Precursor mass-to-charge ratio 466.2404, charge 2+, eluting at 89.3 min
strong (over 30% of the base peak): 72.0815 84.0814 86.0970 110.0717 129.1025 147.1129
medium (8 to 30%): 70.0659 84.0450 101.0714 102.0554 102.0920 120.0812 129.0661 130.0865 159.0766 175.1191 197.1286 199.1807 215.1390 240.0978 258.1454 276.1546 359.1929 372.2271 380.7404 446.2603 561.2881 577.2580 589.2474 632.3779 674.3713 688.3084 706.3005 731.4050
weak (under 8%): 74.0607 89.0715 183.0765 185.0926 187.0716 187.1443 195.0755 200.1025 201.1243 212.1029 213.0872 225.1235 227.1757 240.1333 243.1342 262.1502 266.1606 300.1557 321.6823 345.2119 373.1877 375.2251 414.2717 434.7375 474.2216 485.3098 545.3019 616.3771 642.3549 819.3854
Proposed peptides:
1. EQLDAVEK (prob. 0.99)
Elemental formula: C39H66N10O16 | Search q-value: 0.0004 | Taxon: Danio rerio | Observed mass: 930.466 Da | Order not shown by the fragments: E1-Q2
Fragment matches: 147.1129 (y1); 276.1546 (y2); 375.2251 (y3); 446.2603 (y4); 561.2881 (y5); 674.3713 (y6); 129.1025 (y1-H2O); 130.0865 (y1-NH3); 258.1454 (y2-H2O); 240.0978 (b2-H2O); 102.0554 (a1); 300.1557 (int. LDA); 72.0815 (V immonium); 84.0450 (E-H2O immonium); 84.0814 (K-NH3 immonium); 86.0970 (L/I immonium); 101.0714 (Q immonium)

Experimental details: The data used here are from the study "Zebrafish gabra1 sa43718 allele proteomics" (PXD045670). Material from Danio rerio was analysed. The sample: material: whole brain homogenate. The peptides result from digestion with trypsin. Instrument for these spectra: Q Exactive.